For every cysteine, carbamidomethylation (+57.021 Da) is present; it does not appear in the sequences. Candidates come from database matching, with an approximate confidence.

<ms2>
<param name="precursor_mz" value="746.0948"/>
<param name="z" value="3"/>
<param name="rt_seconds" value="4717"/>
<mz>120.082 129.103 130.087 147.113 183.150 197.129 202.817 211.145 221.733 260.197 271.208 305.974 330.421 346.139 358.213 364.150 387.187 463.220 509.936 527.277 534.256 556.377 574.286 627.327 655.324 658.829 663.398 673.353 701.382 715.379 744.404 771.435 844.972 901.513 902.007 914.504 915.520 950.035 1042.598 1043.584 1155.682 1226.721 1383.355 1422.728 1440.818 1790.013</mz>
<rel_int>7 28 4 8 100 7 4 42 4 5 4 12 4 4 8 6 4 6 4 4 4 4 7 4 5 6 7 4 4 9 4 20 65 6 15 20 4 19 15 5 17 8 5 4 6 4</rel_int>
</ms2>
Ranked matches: {"(pyro)-QLIPIFTDVALKFEHQLIK": "99%"}
Modified residues: cyclisation to pyroglutamate on the N-terminus | Calculated monoisotopic mass: 2235.2667 Da | Share of listed intensity explained: 52% | Bond coverage: 12 of 18 | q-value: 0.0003 | From protein: General transcription factor 3C polypeptide 4 (GTF3C4, Q9UKN8) | Protein positions: 449-467 | Species: Homo sapiens
Assignments:
y14++: 844.972
y1-H2O: 129.103
y7: 914.504
y13++: 771.435
y16++: 950.035
y9: 1155.682
y8: 1042.598
y1: 147.113
int(PIF): 358.213
y10: 1226.721
imm(F): 120.082
int(PIFTD): 574.286
y11++: 663.398
a2: 197.129
y15++: 901.513
int(FTD): 364.150
y12: 1440.818
int(FTDV): 463.220
y2: 260.197
y1-NH3: 130.087
int(PIFTDV): 673.353
int(FTD-H2O): 346.139
int(TDVA): 387.187

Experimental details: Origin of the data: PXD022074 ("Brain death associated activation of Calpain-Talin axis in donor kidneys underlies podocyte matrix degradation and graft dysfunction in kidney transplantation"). The material is from Homo sapiens. The sample: run type: fraction series; material: kidney cortex biopsy, pooled; fraction: gel slice 08. Digestion of the proteins employed trypsin. MS used: Q Exactive HF.